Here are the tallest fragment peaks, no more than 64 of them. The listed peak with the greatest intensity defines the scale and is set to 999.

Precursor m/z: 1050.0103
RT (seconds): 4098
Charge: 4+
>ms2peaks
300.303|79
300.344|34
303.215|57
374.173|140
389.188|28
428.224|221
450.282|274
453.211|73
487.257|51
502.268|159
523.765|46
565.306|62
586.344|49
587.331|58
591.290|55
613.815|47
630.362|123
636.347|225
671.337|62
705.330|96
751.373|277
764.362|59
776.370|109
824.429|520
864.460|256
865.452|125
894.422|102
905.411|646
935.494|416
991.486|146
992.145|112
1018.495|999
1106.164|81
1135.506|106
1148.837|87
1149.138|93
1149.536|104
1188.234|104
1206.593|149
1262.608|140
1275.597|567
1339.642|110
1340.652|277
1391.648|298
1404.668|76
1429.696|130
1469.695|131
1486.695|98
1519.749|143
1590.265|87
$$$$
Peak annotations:
303.215  y(2)
450.282  y(3)
565.306  y(4)
636.347  y(5)
751.373  y(6)
864.460  y(7)
935.494  y(8)
613.815  y(10) 2+
1340.652  y(11)
1469.695  y(12)
1275.597  y(22) 2+
1339.642  y(23) 2+
1590.265  y(27) 2+
428.224  b(4)
591.290  b(5)
705.330  b(6)
776.370  b(7)
905.411  b(8)
453.211  b(8) 2+
1018.495  b(9)
1262.608  b(11)
1391.648  b(12)
1519.749  b(13)
824.429  b(14) 2+
1149.536  b(30) 3+
523.765  y(9)-NH3 2+
374.173  int PFE
487.257  int EIPF
502.268  int PFEK
630.362  int PFEKK
Candidates, best first:
* RGVDYNAEIPFEKKPALGFYDTSEENYQALDADFRK [99%]
Molecular formula: C189H278N48O61 | Theoretical neutral mass: 4196.0127 Da | Error: -0.1 ppm | Cleavages seen: 20 of 35 | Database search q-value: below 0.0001 | Order not shown by the fragments: R1-D4, P10-F11, P15-E24, Y27-Q28, R35-K36

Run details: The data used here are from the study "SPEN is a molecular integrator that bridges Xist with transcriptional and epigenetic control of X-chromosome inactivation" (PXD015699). The origin of the sample is Mus musculus. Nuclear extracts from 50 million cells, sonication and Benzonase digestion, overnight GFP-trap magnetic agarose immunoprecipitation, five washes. Conditions of this sample: material: nuclear extract; extract: GFP-trap immunoprecipitate. The protease here was trypsin. The instrument in this experiment was Q Exactive HF-X; ions were fragmented by HCD.